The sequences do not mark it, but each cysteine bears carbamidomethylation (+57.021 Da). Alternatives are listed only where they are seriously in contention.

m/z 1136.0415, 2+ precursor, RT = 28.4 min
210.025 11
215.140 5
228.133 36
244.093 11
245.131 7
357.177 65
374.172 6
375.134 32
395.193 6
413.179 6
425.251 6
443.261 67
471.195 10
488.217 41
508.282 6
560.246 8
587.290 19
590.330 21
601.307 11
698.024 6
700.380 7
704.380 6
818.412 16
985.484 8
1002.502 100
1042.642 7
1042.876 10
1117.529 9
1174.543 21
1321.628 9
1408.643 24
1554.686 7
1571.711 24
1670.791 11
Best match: LNEMIVYSFGDPSNNFKE[Dehydrated]GK
How sure: 80%
Measured neutral mass: 2270.068 Da
Annotated peaks:
b2 228.133
int. NE 244.093
int. MI 245.131
b3 357.177
int. EMI 374.172
int. NEM 375.134
int. PSNN 413.179
y4-H2O 425.251
y4 443.261
b4-NH3 471.195
b4 488.217
int. PSNNF 560.246
y5 590.330
b5 601.307
b6 700.380
y6 704.380
y7 818.412
y9-NH3 985.484
y9 1002.502
y10 1117.529
y11 1174.543
y12 1321.628
y13 1408.643
y14-NH3 1554.686
y14 1571.711
y15 1670.791

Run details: Protein digestion was performed with trypsin. Instrument and fragmentation method: Q Exactive HF, HCD.